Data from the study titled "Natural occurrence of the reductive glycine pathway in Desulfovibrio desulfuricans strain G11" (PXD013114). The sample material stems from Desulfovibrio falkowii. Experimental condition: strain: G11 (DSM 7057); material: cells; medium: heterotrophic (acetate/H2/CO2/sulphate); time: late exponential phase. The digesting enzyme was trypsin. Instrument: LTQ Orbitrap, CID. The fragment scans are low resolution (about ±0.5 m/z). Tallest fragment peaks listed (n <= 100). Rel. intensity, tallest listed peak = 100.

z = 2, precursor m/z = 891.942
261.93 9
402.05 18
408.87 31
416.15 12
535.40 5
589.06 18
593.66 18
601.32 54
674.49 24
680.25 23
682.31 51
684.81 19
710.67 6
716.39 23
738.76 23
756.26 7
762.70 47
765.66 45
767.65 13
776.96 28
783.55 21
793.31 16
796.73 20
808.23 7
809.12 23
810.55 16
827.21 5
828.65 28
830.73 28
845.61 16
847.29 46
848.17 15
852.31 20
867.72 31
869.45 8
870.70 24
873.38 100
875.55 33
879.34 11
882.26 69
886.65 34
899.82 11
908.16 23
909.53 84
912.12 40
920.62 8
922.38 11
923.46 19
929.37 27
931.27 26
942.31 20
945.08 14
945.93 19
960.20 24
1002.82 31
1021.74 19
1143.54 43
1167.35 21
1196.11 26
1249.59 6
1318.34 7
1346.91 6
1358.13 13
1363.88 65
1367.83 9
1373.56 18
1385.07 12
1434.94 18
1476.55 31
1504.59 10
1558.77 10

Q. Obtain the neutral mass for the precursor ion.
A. 1781.869 Da [(m/z − 1.00728) × 2].

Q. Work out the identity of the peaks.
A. y8 (830.73), y13 (1363.88), y14 +A (1434.94), b13 (1367.83), y13-NH3 (1346.91), y8++ or y4 (416.15)

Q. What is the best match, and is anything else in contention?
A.
- M[Oxidation]NSAPATYTTLVTGPSR, 99%

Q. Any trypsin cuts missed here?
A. No missed cleavages.

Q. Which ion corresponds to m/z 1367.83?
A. m/z 1367.83 is due to b13, that is, the first 13 residues (MNSAPATYTTLVT), charge 1+.

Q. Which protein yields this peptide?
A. Lactate utilization protein (Defa_01980, A0ABQ0E4T8), residues 169 to 185.

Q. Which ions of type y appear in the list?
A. y8, y13 and y14.